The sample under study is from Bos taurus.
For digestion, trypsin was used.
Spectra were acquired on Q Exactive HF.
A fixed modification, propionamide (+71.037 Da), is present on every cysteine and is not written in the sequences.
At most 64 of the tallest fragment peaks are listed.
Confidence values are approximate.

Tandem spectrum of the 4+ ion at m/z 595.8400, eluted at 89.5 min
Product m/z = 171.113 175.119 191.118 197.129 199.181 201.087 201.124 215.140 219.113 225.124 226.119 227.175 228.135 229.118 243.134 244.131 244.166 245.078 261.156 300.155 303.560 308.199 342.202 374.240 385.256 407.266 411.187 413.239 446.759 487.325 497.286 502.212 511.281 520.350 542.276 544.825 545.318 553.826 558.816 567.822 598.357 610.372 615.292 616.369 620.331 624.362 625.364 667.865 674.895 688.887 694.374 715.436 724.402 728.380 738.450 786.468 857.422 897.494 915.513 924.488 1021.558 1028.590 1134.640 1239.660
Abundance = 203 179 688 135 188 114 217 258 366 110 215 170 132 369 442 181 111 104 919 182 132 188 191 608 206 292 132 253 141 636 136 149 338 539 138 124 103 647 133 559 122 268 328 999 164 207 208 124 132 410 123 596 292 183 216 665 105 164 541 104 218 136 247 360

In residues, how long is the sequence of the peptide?
The peptide is 21 residues long.

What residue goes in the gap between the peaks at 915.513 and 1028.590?
Taking the difference yields 113.077, in agreement with leucine or isoleucine (L/I), residue mass 113.084.

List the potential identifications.
FAPPLVIKEDEILEAVEIINK
Estimated probability: 0.99

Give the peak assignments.
261.156  y2+
374.240  y3+
487.325  y4+
244.166  y4++
616.369  y5+
715.436  y6+
786.468  y7+
915.513  y8+
1028.590  y9+
219.113  b2+
625.364  b6+
738.450  b7+
1239.660  b11+
620.331  b11++
244.131  y2-NH3+
598.357  y5-H2O+
897.494  y8-H2O+
667.865  b12-H2O++
724.402  b13-H2O++
191.118  a2+
171.113  AV internal
199.181  IL-CO internal
201.087  EA internal
201.124  VE-CO internal
215.140  EI-CO internal
225.124  EI-H2O internal
227.175  IL internal
228.135  IN internal
229.118  VE internal
243.134  EI internal
245.078  ED internal
300.155  EAV internal
308.199  PPL internal
342.202  VEI internal
407.266  PPLV internal
413.239  LEAV internal
502.212  KEDE internal
520.350  PPLVI internal